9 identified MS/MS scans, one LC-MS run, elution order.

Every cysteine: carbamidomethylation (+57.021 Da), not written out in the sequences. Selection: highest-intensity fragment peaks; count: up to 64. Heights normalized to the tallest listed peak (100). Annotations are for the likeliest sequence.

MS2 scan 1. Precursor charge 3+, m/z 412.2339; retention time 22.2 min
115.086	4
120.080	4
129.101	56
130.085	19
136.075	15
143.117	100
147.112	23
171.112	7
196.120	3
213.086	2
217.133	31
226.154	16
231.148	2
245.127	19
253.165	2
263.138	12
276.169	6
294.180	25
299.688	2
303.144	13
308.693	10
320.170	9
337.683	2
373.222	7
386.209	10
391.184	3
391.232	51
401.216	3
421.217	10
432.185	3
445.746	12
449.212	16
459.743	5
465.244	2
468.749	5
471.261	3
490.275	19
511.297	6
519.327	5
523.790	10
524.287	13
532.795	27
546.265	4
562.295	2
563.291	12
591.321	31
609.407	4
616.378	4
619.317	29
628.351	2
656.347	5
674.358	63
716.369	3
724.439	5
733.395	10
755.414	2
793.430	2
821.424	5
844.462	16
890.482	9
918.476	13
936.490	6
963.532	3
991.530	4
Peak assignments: 143.117 -> a2; 129.101 -> y1-18; 391.232 -> y3; 591.321 -> a5; 217.133 -> int PF-28; 619.317 -> b5; 532.795 -> y8^2; 294.180 -> y2; 147.112 -> y1; 490.275 -> b4; 245.127 -> int PF; 130.085 -> y1-17; 226.154 -> int PK; 449.212 -> int YRE; 844.462 -> b7; 136.075 -> imm(Y); 524.287 -> y8-17^2; 308.693 -> y5^2; 523.790 -> y8-18^2; 320.170 -> int YR; 373.222 -> y3-18; 171.112 -> b2; 511.297 -> int REPK; 276.169 -> y2-18; 519.327 -> y4; 546.265 -> int YREP; 616.378 -> y5; 120.080 -> imm(F); 471.261 -> b8^2; 716.369 -> b6; 196.120 -> y3^2; 562.295 -> int IYRE
Likeliest peptide: GIYREPKPFK
Estimated confidence: 99%
Formula: C59H91N15O14
Calculated monoisotopic mass: 1233.6870 Da
Backbone bonds with an ion: 7 of 9
Protein match: SprD (sprD, A1E5U4)
Position in protein: 1352-1361
Order taken from the database: G1-I2, Y3-R4

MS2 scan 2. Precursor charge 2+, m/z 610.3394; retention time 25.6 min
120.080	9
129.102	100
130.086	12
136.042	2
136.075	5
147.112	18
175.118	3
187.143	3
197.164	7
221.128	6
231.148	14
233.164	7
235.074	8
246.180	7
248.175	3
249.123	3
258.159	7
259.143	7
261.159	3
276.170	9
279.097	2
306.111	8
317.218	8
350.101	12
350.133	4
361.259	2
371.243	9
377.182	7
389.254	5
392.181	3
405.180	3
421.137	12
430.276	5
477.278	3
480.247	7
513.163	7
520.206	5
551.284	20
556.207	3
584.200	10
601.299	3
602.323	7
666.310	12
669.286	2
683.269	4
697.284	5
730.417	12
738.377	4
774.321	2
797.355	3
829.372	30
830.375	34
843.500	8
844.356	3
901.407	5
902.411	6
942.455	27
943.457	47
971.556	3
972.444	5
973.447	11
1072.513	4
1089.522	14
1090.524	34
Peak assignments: 730.417 -> y7; 120.080 -> imm(F); 843.500 -> y8; 602.323 -> y6; 377.182 -> b3; 221.128 -> a2; 430.276 -> y4; 971.556 -> y9; 249.123 -> b2; 175.118 -> y1; 477.278 -> y9-18^2
Likeliest peptide: TFQIKGDGVVR
Estimated confidence: 90%
Formula: C54H90N16O16
Calculated monoisotopic mass: 1218.6721 Da
Backbone bonds with an ion: 6 of 10
Protein match: Isocitrate dehydrogenase [NADP] (Fjoh_2181, A5FHV4)
Position in protein: 425-435
Order taken from the database: T1-F2, G6-D7, G8-V10

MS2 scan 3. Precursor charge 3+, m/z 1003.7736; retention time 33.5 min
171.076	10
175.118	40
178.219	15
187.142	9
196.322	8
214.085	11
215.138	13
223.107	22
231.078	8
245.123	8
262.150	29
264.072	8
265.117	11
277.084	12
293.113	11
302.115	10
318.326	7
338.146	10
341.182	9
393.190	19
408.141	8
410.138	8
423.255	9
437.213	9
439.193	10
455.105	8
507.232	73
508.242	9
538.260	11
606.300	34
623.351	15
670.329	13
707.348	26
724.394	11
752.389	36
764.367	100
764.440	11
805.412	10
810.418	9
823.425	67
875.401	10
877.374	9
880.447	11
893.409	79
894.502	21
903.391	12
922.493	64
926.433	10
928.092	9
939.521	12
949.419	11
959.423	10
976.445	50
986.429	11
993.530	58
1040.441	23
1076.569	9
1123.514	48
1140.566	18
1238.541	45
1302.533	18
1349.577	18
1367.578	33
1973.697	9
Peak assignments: 764.367 -> y7; 893.409 -> y8; 507.232 -> y4; 823.425 -> b8; 922.493 -> b9; 993.530 -> b10; 976.445 -> y9-64; 1123.514 -> y10-64; 1238.541 -> y11-64; 175.118 -> y1; 752.389 -> b7; 606.300 -> y5; 1367.578 -> y12-64; 262.150 -> y2; 707.348 -> y6; 1040.441 -> y9; 894.502 -> a9; 393.190 -> y3; 1140.566 -> b11; 1302.533 -> y11; 623.351 -> b6; 215.138 -> b2; 277.084 -> int M[Oxidation]E; 724.394 -> a7; 265.117 -> int YE-28; 293.113 -> int YE; 875.401 -> y8-18; 338.146 -> int HEA; 805.412 -> b8-18; 439.193 -> int THEA; 187.142 -> a2; 1076.569 -> b11-64; 437.213 -> int HEAV; 408.141 -> int YED; 410.138 -> int DFM[Oxidation]; 245.123 -> y2-17
Likeliest peptide: LTGLTHEAVAM[Oxidation]TSSYEDFM[Oxidation]EGTVNMSR
Estimated confidence: 99%
Formula: C125H197N33O47S3
Calculated monoisotopic mass: 3008.3202 Da
Backbone bonds with an ion: 17 of 26
Protein match: Xanthine dehydrogenase, molybdenum binding subunit apoprotein (Fjoh_4200, A5FC64)
Position in protein: 290-316
Order taken from the database: L1-T2, G3-H6, T12-E16, D17-F18

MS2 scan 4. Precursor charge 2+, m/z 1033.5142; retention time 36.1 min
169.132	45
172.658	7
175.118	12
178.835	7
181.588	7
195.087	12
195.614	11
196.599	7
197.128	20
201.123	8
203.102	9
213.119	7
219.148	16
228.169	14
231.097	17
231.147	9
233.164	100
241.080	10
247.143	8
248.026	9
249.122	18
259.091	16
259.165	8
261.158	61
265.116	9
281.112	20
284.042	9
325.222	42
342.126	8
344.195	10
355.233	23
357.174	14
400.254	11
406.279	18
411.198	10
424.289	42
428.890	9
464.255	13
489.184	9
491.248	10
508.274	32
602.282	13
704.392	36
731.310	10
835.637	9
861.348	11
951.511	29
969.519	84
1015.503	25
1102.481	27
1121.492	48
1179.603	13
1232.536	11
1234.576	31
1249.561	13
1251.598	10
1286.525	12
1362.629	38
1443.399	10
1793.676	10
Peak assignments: 233.164 -> a2; 261.158 -> b2; 1121.492 -> b9; 325.222 -> int PVK; 424.289 -> int PVKV; 1362.629 -> b11; 704.392 -> y6; 508.274 -> y4; 1234.576 -> b10; 281.112 -> y2; 357.174 -> int DLQ; 602.282 -> b5-18; 344.195 -> b3-18; 491.248 -> b4
Likeliest peptide: IFTEEEEKDLQPVKVFD
Estimated confidence: 90%
Formula: C94H144N20O32
Calculated monoisotopic mass: 2065.0256 Da
Backbone bonds with an ion: 7 of 16
Protein match: UDP-glucose 4-epimerase (Fjoh_2966, A5FFM6)
Position in protein: 108-124
Order taken from the database: I1-F2, T3-E4, E5-D9, P12-V13, K14-V15, F16-D17

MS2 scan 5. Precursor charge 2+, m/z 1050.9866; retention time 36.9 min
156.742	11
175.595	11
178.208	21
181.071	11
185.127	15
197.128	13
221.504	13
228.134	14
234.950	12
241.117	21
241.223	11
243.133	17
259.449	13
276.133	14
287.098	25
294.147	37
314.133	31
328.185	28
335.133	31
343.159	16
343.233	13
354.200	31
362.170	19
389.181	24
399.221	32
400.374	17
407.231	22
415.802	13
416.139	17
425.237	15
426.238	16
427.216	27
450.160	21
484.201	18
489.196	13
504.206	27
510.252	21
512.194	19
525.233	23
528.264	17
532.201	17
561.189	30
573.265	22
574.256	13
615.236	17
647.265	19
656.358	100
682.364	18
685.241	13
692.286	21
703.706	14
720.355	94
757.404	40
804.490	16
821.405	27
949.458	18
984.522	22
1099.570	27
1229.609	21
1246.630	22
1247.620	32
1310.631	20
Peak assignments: 656.358 -> y6-64; 720.355 -> y6; 757.404 -> y7-64; 294.147 -> y2; 821.405 -> y7; 407.231 -> y3; 1246.630 -> y11-64; 692.286 -> b6; 1310.631 -> y11; 512.194 -> b5-17; 949.458 -> y8; 243.133 -> b2; 343.233 -> y3-64
Likeliest peptide: IEDGNYVFDVQTPSEIM[Oxidation]K
Estimated confidence: 90%
Formula: C92H141N21O33S
Calculated monoisotopic mass: 2099.9721 Da
Backbone bonds with an ion: 8 of 17
Protein match: UDP-N-acetylmuramate--L-alanine ligase (murC, A5FIY4)
Position in protein: 246-263
Order taken from the database: I1-E2, D3-Y6, F8-V10, P13-E15, M17-K18

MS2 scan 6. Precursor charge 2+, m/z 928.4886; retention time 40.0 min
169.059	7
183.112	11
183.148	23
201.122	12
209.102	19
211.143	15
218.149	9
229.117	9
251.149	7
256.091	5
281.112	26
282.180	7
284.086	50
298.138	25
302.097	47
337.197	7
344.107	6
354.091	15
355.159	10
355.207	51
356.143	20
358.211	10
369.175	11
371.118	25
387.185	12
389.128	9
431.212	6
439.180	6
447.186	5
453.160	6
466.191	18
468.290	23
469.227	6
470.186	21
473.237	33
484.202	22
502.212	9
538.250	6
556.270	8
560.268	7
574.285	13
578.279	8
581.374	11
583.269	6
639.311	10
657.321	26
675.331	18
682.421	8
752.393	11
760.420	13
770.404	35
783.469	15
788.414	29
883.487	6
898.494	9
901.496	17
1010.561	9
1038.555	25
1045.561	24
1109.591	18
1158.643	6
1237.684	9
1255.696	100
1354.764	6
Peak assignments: 1255.696 -> y11; 355.207 -> y3; 284.086 -> b3-18; 302.097 -> b3; 473.237 -> int PIFD; 1045.561 -> y9; 468.290 -> y4; 183.148 -> int PI-28; 484.202 -> b5-18; 209.102 -> int HA; 675.331 -> int PIFDTT; 783.469 -> y7; 211.143 -> int PI; 574.285 -> int PIFDT; 201.122 -> y2-17; 581.374 -> y5; 358.211 -> int PIF; 229.117 -> int DL; 218.149 -> y2; 1237.684 -> y11-18; 898.494 -> y8; 502.212 -> b5; 682.421 -> y6; 251.149 -> int IH; 169.059 -> b2-18; 337.197 -> y3-18; 1354.764 -> y12; 1158.643 -> y10; 583.269 -> b6-18; 431.212 -> int DTTL
Likeliest peptide: EGDLSVPIFDTTLIHAK
Estimated confidence: 95%
Formula: C84H134N20O27
Calculated monoisotopic mass: 1854.9727 Da
Backbone bonds with an ion: 12 of 16
Protein match: Aspartate racemase (Fjoh_2497, A5FH02)
Position in protein: 206-222
Order taken from the database: E1-D3, L4-S5, A16-K17

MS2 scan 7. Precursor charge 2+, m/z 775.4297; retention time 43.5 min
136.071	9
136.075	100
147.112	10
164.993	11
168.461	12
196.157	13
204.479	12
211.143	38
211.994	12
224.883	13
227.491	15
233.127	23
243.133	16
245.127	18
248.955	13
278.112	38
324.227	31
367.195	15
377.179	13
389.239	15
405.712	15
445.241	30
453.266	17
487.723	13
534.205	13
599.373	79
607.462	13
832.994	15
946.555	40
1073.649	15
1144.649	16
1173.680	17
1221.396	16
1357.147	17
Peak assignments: 136.075 -> imm(Y); 599.373 -> y5; 946.555 -> y8; 278.112 -> b3; 211.143 -> int LP; 324.227 -> int LPI; 445.241 -> int SFLP; 453.266 -> int PIIE; 1173.680 -> y10; 243.133 -> int IE; 389.239 -> y3; 377.179 -> b4; 147.112 -> y1
Likeliest peptide: GGYVNISFLPIIEK
Estimated confidence: 90%
Formula: C74H116N16O20
Calculated monoisotopic mass: 1548.8552 Da
Backbone bonds with an ion: 6 of 13
Protein match: DNA 3'-5' helicase (Fjoh_0699, A5FM41)
Position in protein: 505-518
Order taken from the database: G1-Y3, N5-I6, S7-L9, P10-I11, I12-E13

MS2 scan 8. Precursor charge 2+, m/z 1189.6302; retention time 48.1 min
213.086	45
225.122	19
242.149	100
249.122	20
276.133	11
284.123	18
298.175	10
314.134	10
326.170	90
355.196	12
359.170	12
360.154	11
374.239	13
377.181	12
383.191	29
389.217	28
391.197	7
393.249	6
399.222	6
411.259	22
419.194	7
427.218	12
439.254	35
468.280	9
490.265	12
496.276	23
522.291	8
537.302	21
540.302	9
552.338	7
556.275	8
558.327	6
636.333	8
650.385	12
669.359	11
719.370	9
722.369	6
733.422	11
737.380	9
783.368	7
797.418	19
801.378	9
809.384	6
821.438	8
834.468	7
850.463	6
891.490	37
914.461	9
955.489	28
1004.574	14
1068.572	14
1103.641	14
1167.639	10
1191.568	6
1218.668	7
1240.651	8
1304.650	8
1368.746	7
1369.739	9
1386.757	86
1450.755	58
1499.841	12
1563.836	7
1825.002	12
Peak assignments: 242.149 -> b2; 326.170 -> int PDL; 1386.757 -> y13-64; 1450.755 -> y13; 891.490 -> y8-64; 439.254 -> int PDLL; 383.191 -> int PADV; 389.217 -> b3; 955.489 -> y8; 496.276 -> int PADVI; 537.302 -> y4; 797.418 -> y6; 225.122 -> b2-17; 284.123 -> int PAD; 1103.641 -> y10-64; 1004.574 -> y9-64; 1068.572 -> y9; 374.239 -> y3; 377.181 -> int QFT; 427.218 -> int TPDL; 490.265 -> b4; 1499.841 -> y14-64; 650.385 -> y5; 359.170 -> int QFT-18; 1825.002 -> y17-64; 733.422 -> y6-64; 314.134 -> int TPD; 1167.639 -> y10; 834.468 -> y7-64; 391.197 -> int IYN; 1218.668 -> y11-64; 419.194 -> int IGTM[Oxidation]; 1563.836 -> y14; 399.222 -> int ADVI
Likeliest peptide: IQFTPDLLPADVIGTM[Oxidation]IYNIK
Estimated confidence: 99%
Formula: C110H176N24O32S
Calculated monoisotopic mass: 2377.2603 Da
Backbone bonds with an ion: 12 of 20
Protein match: ATPase associated with various cellular activities, AAA_3 (Fjoh_0715, A5FM23)
Position in protein: 83-103
Order taken from the database: I1-Q2, P5-L7, P9-D11, G14-T15, N19-K21

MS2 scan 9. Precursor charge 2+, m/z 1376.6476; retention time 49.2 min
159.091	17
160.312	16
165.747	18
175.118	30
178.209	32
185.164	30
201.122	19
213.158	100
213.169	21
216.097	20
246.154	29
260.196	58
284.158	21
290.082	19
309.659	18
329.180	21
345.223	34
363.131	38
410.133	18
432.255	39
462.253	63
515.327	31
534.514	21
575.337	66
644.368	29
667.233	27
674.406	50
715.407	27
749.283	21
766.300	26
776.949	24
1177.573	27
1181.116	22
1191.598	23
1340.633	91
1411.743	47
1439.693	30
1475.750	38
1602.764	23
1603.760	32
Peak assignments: 213.158 -> b2; 1340.633 -> y11; 575.337 -> y5; 462.253 -> y4; 260.196 -> y2; 674.406 -> y6; 363.131 -> int SQM[Oxidation]; 1603.760 -> y13 iso1; 1439.693 -> y12; 185.164 -> a2; 1177.573 -> y10; 1602.764 -> y13; 329.180 -> int ISQ; 216.097 -> int SQ; 201.122 -> int IS; 410.133 -> int M[Oxidation]FD
Likeliest peptide: VIISQM[Oxidation]FDEAYVYDMQEVISDIK
Estimated confidence: 90%
Formula: C123H190N26O41S2
Calculated monoisotopic mass: 2751.3023 Da
Backbone bonds with an ion: 9 of 22
Protein match: Cytosol non-specific dipeptidase (Fjoh_2400, A5FH86)
Position in protein: 267-289
Order taken from the database: V1-I2, I3-A10, D14-E17, S20-D21, I22-K23

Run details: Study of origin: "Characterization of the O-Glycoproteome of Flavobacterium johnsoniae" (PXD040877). The specimen is from Flavobacterium johnsoniae UW101. The sample: strain: UW101; material: soluble fraction; extract: SDS-PAGE gel bands, trypsin digest. The peptides come from proteins digested with trypsin. Analysis was carried out on Orbitrap Fusion Lumos.